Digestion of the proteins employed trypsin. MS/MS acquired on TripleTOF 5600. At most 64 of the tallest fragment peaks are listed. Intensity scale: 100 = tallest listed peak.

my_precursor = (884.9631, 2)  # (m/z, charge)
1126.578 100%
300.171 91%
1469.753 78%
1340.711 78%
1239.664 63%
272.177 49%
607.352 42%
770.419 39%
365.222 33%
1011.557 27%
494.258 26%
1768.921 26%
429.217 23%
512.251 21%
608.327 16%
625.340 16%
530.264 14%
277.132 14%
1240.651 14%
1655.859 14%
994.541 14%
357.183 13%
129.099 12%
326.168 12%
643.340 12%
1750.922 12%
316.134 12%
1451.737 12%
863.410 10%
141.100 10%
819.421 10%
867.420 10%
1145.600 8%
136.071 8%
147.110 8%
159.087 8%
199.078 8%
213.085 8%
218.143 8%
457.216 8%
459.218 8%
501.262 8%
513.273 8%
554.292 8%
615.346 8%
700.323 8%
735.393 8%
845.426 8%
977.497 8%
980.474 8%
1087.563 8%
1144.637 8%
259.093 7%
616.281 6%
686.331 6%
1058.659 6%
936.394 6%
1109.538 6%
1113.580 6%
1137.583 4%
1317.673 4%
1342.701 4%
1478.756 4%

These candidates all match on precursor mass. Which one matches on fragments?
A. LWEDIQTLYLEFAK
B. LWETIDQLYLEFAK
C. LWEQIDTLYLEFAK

Option B, LWETIDQLYLEFAK. Totals of matched b and y ions: 11 for A, 16 for B and 11 for C.

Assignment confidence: confident, 99%
Peak annotations: y9 at 1126.578, b2 at 300.171, y12 at 1469.753, y11 at 1340.711, y10 at 1239.664, a2 at 272.177, y5 at 607.352, y6 at 770.419, y3 at 365.222, y8 at 1011.557, y4 at 494.258, precursor at 1768.921, b3 at 429.217, b4-H2O at 512.251, b5-H2O at 625.340, b4 at 530.264, y13 at 1655.859, y8-NH3 at 994.541, b5 at 643.340, y12-H2O at 1451.737, y13-H2O(2+) at 819.421, y1 at 147.110, y12(2+) at 735.393, y9-NH3 at 1109.538